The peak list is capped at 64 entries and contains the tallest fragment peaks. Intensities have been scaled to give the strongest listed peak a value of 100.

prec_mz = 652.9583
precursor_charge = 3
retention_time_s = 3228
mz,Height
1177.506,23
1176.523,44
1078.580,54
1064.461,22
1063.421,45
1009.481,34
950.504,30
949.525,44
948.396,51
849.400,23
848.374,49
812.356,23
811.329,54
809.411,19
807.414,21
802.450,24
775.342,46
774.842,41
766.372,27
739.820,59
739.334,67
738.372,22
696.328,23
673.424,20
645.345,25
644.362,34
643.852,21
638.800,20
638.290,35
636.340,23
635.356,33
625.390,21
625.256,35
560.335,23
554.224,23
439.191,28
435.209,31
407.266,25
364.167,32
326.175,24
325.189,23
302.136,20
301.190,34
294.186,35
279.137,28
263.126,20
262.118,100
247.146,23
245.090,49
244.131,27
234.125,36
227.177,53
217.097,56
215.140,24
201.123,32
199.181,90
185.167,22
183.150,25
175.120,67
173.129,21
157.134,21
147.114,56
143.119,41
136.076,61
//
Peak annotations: 147.114: y1, 234.125: a2, 245.090: b2-NH3, 262.118: b2, 302.136: int. SDV, 439.191: y3, 554.224: y4, 625.256: y5, 638.290: y10^2, 774.842: y13^2, 775.342: y13^2 iso1, 811.329: y6, 848.374: y14^2, 948.396: y7, 1009.481: b9, 1063.421: y8, 1176.523: y9
Peptide candidates:
#1 FNFASDVLDHWADM(+31.99)EK	very likely
Mods: dioxidation on M14
Monoisotopic mass: 1955.8360 Da
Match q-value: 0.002
Observed mass: 1955.853 Da

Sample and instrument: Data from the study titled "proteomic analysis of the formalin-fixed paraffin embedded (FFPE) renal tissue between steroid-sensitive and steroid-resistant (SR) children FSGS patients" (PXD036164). Sample: Homo sapiens. The protease here was trypsin. For these measurements the instrument was Q Exactive HF and fragmentation was done by HCD.